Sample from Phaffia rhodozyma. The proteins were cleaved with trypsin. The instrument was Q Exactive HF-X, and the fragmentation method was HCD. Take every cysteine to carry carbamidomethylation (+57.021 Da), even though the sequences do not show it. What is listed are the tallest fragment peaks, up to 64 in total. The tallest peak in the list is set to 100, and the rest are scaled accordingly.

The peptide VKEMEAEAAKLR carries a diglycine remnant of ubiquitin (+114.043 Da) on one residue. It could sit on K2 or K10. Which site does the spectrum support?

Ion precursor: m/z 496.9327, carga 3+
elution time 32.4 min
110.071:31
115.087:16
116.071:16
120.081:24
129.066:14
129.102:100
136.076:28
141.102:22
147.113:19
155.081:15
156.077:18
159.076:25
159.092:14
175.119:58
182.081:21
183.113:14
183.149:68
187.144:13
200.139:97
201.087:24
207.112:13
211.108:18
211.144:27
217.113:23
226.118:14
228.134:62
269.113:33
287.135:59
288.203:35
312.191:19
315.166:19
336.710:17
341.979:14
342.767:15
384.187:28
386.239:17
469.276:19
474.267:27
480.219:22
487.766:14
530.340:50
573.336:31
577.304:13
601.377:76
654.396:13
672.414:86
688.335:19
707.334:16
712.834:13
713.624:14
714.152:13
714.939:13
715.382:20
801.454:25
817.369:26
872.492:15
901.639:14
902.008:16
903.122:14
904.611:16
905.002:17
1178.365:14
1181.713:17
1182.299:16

Supporting ion data: y3 at 530.340, y4 at 601.377 and y5 at 672.414. Fit: K10, not K2. Modified at K10: VKEMEAEAAK(gg)LR.

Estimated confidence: almost certain
Ions assigned: y1 (175.12), b2-NH3 (211.14), y2 (288.20), y5^2 (336.71), y3 (530.34), y4 (601.38), y5 (672.41), b6 (688.34), y6 (801.45), b7 (817.37), y7 (872.49)